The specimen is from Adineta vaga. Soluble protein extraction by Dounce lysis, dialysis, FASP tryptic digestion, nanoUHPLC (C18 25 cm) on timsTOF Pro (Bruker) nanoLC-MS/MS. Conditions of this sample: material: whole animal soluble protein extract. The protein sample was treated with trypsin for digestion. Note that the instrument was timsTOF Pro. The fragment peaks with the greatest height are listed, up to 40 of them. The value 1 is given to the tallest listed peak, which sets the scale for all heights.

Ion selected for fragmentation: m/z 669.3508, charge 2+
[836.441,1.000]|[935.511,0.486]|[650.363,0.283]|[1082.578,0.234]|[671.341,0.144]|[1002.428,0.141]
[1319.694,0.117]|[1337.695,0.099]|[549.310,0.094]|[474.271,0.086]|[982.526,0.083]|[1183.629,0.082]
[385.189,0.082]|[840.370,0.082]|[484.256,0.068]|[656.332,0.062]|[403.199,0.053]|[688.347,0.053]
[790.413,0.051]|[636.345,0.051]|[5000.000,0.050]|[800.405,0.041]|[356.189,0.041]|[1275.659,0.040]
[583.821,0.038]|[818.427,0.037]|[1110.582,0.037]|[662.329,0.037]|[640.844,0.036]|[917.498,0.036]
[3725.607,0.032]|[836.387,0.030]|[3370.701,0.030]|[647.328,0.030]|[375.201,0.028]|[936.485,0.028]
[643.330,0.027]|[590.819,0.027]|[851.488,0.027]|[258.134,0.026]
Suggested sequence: GPTFVWTFNLR, very strong, 99%
Elemental formula: C65H92N16O15; Monoisotopic mass: 1336.6928 Da; Precursor error: -4.3 ppm; Intensity explained: 66%; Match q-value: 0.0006
Peaks accounted for: y4 = 549.310 | y5 +T = 650.363 | y6 +W = 836.441 | y7 +V = 935.511 | y8 +F = 1082.578 | y9 +T = 1183.629 | y10^2 +P = 640.844 | b4 = 403.199 | b6 +VW = 688.347 | y6-H2O = 818.427 | y7-H2O = 917.498 | b4-H2O = 385.189 | b5-H2O = 484.256 | a4 = 375.201 | precursor = 1337.695